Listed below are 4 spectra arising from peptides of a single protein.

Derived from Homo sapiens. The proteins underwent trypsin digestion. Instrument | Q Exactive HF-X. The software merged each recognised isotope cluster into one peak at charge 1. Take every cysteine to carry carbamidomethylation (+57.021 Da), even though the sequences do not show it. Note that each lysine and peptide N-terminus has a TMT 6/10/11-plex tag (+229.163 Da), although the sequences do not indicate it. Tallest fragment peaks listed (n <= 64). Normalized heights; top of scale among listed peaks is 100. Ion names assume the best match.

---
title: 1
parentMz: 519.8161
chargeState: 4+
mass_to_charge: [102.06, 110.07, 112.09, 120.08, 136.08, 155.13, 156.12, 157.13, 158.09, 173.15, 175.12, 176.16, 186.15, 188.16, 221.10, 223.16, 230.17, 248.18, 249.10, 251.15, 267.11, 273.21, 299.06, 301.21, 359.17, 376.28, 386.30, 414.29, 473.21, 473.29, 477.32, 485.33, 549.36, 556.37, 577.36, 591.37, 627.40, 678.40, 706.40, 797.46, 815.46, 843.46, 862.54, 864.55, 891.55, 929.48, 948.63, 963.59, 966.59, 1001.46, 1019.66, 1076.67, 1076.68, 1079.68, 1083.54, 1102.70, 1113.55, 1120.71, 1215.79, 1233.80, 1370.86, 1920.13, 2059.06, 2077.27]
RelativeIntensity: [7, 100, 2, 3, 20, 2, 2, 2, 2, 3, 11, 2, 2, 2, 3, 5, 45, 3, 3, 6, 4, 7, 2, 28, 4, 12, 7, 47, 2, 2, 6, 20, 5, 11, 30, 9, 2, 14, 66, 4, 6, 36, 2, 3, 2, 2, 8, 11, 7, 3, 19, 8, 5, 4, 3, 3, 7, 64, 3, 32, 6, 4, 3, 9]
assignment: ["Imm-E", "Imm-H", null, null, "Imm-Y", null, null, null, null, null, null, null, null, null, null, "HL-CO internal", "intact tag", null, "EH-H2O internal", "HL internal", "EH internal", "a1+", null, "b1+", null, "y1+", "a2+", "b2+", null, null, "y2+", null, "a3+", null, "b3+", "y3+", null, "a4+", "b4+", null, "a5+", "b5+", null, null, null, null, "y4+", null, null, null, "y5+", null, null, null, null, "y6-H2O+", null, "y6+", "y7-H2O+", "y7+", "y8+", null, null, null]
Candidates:
1. ALYEHLTAKNTK | confident, 99%

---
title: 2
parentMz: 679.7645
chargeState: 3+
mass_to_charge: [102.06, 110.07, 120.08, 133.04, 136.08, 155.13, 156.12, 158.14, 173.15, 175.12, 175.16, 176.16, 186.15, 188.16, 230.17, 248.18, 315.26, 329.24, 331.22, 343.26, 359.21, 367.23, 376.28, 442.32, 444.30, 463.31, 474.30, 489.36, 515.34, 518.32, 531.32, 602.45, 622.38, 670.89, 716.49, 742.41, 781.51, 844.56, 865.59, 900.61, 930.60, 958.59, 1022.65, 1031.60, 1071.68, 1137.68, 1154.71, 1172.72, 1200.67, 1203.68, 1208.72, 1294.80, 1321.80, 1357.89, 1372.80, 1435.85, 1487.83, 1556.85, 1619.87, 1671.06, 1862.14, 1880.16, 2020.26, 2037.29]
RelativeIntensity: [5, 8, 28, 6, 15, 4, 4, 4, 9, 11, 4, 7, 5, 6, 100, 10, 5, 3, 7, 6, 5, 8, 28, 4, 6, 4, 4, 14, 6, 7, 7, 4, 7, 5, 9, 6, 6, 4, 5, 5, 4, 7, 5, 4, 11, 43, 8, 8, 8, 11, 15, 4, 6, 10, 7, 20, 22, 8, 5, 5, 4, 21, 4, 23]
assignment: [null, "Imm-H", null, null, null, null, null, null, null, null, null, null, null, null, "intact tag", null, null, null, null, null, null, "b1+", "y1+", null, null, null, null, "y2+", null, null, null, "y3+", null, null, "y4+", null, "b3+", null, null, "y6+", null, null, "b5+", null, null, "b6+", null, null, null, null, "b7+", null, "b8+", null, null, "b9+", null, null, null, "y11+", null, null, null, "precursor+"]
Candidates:
1. HGKLQDAINILK | confident, 99%

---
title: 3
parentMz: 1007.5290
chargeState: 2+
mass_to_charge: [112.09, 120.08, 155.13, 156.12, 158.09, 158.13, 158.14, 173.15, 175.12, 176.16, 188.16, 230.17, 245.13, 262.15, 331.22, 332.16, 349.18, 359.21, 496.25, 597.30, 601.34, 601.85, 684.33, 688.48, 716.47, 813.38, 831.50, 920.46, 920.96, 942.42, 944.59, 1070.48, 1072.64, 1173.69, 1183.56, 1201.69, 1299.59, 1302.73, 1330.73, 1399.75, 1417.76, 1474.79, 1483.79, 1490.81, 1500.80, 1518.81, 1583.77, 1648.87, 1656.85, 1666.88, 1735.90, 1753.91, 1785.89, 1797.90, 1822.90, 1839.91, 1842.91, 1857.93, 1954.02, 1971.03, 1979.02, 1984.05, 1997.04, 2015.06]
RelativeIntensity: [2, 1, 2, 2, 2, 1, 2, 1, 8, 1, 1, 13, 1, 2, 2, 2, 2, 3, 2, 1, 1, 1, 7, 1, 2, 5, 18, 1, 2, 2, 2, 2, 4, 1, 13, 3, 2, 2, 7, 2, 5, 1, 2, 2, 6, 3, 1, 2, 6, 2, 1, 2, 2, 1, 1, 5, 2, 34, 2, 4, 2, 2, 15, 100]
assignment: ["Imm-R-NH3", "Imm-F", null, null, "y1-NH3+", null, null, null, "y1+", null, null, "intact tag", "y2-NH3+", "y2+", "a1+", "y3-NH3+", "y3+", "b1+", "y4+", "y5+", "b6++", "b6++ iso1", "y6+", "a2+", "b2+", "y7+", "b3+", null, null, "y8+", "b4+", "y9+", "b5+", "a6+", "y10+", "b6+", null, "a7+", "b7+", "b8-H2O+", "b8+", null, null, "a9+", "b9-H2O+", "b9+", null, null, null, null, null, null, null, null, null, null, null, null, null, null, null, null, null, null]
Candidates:
1. EKDIQEESTFSSR | confident, 99%

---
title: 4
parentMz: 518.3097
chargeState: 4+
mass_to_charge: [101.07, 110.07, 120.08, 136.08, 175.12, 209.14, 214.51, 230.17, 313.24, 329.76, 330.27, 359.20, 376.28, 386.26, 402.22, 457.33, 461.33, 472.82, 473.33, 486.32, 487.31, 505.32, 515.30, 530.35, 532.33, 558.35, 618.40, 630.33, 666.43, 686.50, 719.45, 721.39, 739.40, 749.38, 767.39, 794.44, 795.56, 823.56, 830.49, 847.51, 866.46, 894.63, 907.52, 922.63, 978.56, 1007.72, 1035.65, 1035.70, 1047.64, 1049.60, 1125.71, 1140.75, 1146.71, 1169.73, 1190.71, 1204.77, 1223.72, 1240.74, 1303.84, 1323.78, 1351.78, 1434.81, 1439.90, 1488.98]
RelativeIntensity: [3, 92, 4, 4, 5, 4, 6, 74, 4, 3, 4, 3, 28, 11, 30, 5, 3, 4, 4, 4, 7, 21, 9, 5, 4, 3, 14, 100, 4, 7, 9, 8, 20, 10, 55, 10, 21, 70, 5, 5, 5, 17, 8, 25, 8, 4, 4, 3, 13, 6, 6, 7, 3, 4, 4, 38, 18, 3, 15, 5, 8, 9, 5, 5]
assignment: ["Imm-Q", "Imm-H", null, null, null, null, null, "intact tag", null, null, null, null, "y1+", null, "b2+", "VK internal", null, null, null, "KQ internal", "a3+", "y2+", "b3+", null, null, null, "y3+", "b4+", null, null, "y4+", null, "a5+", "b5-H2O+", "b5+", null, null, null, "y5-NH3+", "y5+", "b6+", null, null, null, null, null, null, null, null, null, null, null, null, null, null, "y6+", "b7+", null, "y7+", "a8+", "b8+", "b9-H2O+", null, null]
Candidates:
1. GDIDHVKQTLEK | confident, 99%

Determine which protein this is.
Leucine-rich PPR motif-containing protein, mitochondrial (LRPPRC, P42704).

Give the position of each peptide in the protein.
EKDIQEESTFSSR (65-77), GDIDHVKQTLEK (281-292), HGKLQDAINILK (761-772), ALYEHLTAKNTK (1339-1350).

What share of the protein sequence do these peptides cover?
49 of 1394 residues (4%).